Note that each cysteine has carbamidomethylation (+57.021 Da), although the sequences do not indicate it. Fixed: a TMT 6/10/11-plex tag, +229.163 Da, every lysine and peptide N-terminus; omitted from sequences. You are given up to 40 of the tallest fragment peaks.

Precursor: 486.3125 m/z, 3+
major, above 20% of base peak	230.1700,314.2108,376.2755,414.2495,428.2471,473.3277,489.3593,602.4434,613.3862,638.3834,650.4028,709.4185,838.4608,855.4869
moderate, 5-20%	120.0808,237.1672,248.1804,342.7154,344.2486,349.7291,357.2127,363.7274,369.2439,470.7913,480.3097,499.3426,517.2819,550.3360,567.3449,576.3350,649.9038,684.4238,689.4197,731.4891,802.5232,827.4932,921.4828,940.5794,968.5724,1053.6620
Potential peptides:
1. RPTAAELLK (very high, 99%)
Modified residues: only the fixed ones
Calculated monoisotopic mass: 1455.9179 Da
Precursor mass error: -1.5 ppm
Intensity explained: 58%
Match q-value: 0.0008
Protein match: STE20/SPS1-related proline-alanine-rich protein kinase (STK39, Q9UEW8)
Protein's organism: Homo sapiens
Interpreted peaks: 230.1700 [intact tag]; 363.7274 [b5 2+]; 376.2755 [y1]; 428.2471 [b6 2+]; 480.3097 [parent-H2O 3+]; 489.3593 [y2]; 567.3449 [b3-NH3]; 602.4434 [y3]; 638.3834 [b4-NH3]; 709.4185 [b5-NH3]; 731.4891 [y4]; 802.5232 [y5]; 827.4932 [a6]; 838.4608 [b6-NH3]; 855.4869 [b6]; 940.5794 [a7]; 968.5724 [b7]

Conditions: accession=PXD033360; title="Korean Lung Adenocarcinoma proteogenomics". The sample was sourced from Homo sapiens. Sample conditions: material: lung tissue; clinical group: never-smoker lung adenocarcinoma without EGFR or ALK alteration; extract: tryptic peptides, high-pH reversed-phase fraction, global proteome; fraction: 7. Digestion protease: trypsin. Run on Q Exactive, fragmented with HCD.